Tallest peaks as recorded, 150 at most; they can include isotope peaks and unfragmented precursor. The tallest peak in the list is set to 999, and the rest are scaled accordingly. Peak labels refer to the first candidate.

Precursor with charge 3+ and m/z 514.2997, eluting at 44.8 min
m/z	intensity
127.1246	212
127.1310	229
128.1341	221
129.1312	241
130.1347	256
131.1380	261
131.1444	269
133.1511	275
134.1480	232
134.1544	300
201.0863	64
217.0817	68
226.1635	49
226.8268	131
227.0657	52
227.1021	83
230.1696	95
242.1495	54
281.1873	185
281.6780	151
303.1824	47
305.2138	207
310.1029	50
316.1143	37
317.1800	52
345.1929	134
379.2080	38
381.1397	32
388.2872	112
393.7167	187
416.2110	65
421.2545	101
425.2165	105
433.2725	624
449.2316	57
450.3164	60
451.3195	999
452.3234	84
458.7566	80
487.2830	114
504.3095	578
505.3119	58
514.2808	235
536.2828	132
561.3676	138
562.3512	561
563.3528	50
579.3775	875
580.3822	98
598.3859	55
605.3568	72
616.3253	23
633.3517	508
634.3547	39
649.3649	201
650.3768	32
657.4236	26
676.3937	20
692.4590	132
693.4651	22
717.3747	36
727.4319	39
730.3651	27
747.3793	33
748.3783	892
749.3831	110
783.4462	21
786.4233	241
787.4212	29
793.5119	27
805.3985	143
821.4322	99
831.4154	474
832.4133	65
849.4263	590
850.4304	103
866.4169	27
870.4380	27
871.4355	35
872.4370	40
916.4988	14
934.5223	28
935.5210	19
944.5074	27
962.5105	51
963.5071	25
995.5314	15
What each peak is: 451.3195 y1; 226.1635 y1^2+; 579.3775 y2; 692.4590 y3; 793.5119 y4; 433.2725 b1; 504.3095 b2; 633.3517 b3; 748.3783 b4; 849.4263 b5; 962.5105 b6; 561.3676 y2-H2O; 562.3512 y2-NH3; 281.6780 y2-NH3^2+; 487.2830 b2-NH3; 616.3253 b3-NH3; 730.3651 b4-H2O; 831.4154 b5-H2O; 944.5074 b6-H2O; 605.3568 a3; 821.4322 a5; 201.0863 AE internal; 217.0817 DT internal; 242.1495 LQ internal; 316.1143 AED internal; 305.2138 cleaved tag; 127.1246 reporter; 127.1310 reporter; 128.1341 reporter; 129.1312 reporter; 130.1347 reporter; 131.1380 reporter; 131.1444 reporter; 133.1511 reporter; 134.1480 reporter; 134.1544 reporter; 452.3234 y1 isotope; 505.3119 b2 isotope; 563.3528 y2-NH3 isotope; 580.3822 y2 isotope; 634.3547 b3 isotope; 693.4651 y3 isotope; 749.3831 b4 isotope; 832.4133 b5-H2O isotope; 850.4304 b5 isotope; 963.5071 b6 isotope
Assignment: (tmtpro)-QAEDTLQK(tmtpro)
Probability: 0.99
Lower-ranked matches: none
Monoisotopic mass: 1539.8754 Da
Error: +1.2 ppm
Intensity explained: 77%
Backbone bonds with an ion: 7 of 7
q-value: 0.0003
Protein: Uncharacterized protein (Bd3119, Q6MIN4)
Position in protein: 284-291
Species: Bdellovibrio bacteriovorus
Precursor neutral mass: 1539.877 Da
Residues the ladder does not order: none

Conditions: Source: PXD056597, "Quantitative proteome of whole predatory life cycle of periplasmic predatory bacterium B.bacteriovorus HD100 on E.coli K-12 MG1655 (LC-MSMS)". The sample under study is from Bdellovibrio bacteriovorus HD100. Proteolytic enzyme: trypsin. Spectrometer: Orbitrap Fusion Lumos.